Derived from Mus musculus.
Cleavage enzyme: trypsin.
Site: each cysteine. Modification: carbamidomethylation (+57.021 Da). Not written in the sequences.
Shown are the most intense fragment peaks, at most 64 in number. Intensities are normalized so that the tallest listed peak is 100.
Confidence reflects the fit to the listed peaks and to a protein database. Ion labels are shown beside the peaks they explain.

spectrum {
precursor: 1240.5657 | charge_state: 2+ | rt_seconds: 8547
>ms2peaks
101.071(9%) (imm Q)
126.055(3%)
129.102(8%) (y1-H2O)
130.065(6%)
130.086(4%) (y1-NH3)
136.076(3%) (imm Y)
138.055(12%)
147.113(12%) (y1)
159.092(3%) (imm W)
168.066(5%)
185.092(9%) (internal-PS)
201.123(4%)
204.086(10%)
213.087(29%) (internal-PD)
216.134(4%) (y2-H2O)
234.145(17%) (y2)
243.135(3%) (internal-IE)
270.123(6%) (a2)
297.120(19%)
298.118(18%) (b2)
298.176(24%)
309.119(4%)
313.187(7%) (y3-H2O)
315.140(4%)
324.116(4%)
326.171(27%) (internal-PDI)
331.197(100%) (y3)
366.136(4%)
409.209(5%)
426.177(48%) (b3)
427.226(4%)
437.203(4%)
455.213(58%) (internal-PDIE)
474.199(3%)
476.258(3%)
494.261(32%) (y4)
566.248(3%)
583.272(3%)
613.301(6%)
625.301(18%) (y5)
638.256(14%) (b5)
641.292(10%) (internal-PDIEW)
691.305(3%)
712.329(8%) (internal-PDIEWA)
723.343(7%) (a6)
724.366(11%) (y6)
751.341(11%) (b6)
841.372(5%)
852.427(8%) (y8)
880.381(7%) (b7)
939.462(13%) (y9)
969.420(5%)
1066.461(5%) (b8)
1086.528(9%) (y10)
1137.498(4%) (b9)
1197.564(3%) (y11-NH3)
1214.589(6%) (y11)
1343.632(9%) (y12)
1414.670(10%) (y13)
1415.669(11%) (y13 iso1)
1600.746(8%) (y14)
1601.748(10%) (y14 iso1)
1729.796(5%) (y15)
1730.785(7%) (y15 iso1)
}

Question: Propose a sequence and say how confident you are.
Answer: [Gln->pyro-Glu]-QWQPDIEWAEQFSGAVMYPSK, confident

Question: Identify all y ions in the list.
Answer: y1, y2, y3, y4, y5, y6, y8, y9, y10, y11, y12, y13, y14 and y15.

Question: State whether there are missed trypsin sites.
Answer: The peptide contains none.

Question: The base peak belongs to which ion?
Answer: Ion y3 is the peak at m/z 331.197: the last 3 residues (PSK), charge 1+.

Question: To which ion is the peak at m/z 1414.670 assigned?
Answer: m/z 1414.670 is labelled y13, which refers to the last 13 residues (AEQFSGAVMYPSK), charge 1+.